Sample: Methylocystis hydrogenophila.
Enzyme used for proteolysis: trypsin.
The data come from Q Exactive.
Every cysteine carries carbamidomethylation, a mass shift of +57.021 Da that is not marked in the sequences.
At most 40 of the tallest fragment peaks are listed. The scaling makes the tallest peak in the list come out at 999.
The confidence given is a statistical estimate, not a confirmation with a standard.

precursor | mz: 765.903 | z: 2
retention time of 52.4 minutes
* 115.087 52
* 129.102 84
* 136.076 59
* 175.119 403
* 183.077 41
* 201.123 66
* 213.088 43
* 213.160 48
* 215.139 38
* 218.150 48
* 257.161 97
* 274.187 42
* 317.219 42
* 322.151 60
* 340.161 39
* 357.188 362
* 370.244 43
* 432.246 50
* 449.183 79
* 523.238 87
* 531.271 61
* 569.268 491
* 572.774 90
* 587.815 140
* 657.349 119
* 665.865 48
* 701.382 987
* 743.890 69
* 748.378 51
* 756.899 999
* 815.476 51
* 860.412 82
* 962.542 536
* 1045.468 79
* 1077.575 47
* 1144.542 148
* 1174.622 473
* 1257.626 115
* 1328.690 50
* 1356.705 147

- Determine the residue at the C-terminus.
  R = arginine.

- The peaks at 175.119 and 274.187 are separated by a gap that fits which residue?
  Peak-to-peak difference 99.068; matches valine (V), residue mass 99.068.

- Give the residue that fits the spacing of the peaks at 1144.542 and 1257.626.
  A difference of 113.084 is observed; it matches leucine or isoleucine (L/I), residue mass 113.084.

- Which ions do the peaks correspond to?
  y1: 175.12
b2-H2O: 183.08
int(PD): 213.09
int(VI): 213.16
y2-NH3: 257.16
y2: 274.19
b3-NH3: 340.16
b3: 357.19
y3-NH3: 370.24
b9++: 523.24
b5: 569.27
b10++: 572.77
y10++: 587.82
y11-NH3++: 657.35
y11++: 665.87
y12++: 701.38
p-H2O++: 756.90
y7: 815.48
y8: 962.54
b9: 1045.47
y9: 1077.58
b10: 1144.54
y10: 1174.62
b11: 1257.63
a12: 1328.69
b12: 1356.71

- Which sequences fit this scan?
  EARPDFNTNVIVR
Match probability: 99%

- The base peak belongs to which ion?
  m/z 756.899 is identified as p-H2O++, representing the whole peptide after loss of water.

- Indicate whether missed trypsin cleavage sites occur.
  No.